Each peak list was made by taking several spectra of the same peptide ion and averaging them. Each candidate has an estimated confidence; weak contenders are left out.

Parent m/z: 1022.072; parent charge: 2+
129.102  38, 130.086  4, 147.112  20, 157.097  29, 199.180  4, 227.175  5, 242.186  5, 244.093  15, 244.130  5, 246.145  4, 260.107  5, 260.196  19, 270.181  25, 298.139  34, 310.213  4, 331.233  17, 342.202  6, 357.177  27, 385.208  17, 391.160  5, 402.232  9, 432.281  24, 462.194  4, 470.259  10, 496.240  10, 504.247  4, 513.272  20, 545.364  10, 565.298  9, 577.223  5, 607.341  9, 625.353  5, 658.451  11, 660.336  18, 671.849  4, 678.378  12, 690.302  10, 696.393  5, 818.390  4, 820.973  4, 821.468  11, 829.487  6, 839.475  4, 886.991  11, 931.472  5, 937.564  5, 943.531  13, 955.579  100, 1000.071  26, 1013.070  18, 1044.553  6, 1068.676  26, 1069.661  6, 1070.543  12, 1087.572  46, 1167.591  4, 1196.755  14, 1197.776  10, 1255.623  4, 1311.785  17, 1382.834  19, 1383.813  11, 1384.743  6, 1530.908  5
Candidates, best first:
- LLD[+43.9898]QFADKIPAELLTALK [confident, 99%]
PTMs: carboxylation on D3
Elemental formula: C94H155N21O29
Calculated mass: 2042.1300 Da
Explained intensity: 52%
Backbone bonds with an ion: 13 of 17
Protein match: Probable pyruvate-flavodoxin oxidoreductase (ydbK, P52647)
Position in protein: 900-917
Order taken from the database: Q4-F5, P10-E12
Matched peaks: 147.112 (y1), 260.196 (y2), 331.233 (y3), 432.281 (y4), 545.364 (y5), 658.451 (y6), 955.579 (y9), 1068.676 (y10), 1196.755 (y11), 1311.785 (y12), 1382.834 (y13), 829.487 (y15^2), 227.175 (b2), 129.102 (y1-18), 130.086 (y1-17), 242.186 (y2-18), 937.564 (y9-18), 820.973 (y15-17^2), 496.240 (b4-18), 1070.543 (b9-18), 1167.591 (b10-18), 199.180 (a2), 1013.070 (precursor-18^2), 244.130 (internal DK), 298.139 (internal PAE), 462.194 (internal QFAD), 625.353 (internal PAELLT), 1197.776 (y11 M+1)

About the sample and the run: Sample from Escherichia coli. Fragmentation mode: HCD.